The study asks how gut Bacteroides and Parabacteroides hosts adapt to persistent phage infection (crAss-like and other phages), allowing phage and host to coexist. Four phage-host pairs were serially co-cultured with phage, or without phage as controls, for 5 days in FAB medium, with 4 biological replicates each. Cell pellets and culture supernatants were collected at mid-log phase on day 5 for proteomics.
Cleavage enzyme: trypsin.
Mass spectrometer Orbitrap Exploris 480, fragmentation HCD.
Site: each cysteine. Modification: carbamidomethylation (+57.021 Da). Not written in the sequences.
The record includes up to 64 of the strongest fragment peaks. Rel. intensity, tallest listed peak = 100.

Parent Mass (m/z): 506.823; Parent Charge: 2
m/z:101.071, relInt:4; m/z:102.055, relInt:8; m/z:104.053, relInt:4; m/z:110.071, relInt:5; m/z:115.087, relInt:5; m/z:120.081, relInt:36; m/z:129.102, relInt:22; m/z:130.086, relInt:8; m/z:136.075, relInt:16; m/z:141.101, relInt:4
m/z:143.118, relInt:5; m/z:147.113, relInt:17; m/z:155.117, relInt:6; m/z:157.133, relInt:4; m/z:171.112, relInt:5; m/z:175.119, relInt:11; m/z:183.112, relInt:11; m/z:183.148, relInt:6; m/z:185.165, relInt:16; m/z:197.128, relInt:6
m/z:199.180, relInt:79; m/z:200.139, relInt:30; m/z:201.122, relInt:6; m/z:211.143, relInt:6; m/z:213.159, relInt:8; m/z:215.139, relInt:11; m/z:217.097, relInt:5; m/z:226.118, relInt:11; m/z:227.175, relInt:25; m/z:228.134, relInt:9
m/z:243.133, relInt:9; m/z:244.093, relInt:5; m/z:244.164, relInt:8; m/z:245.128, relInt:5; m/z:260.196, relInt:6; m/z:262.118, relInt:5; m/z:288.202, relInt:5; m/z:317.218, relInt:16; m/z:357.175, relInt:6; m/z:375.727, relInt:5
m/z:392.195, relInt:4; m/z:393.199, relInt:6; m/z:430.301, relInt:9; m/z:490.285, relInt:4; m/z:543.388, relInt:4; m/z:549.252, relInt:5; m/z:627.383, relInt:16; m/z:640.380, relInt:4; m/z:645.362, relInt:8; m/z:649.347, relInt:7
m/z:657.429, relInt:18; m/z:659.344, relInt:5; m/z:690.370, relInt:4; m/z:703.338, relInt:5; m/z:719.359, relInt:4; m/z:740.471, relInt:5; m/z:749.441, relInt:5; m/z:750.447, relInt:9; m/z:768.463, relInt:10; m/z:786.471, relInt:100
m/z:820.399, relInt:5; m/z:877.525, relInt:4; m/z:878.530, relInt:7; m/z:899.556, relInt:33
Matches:
1. LLENLLGLK [secure, 99%]
Formula: C47H85N11O13
Share of listed intensity explained: 59%
Cleavages seen: 8 of 8
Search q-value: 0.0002
Order not shown by the fragments: none
Assigned peaks:
147.113  y1
260.196  y2
317.218  y3
430.301  y4
543.388  y5
657.429  y6
786.471  y7
899.556  y8
227.175  b2
129.102  y1-H2O
130.086  y1-NH3
768.463  y7-H2O
199.180  a2
143.118  int(LG-CO)
171.112  int(LG)
200.139  int(NL-CO)
215.139  int(LE-CO)
228.134  int(NL)
243.133  int(LE)
244.093  int(EN)
357.175  int(LEN)
102.055  immonium E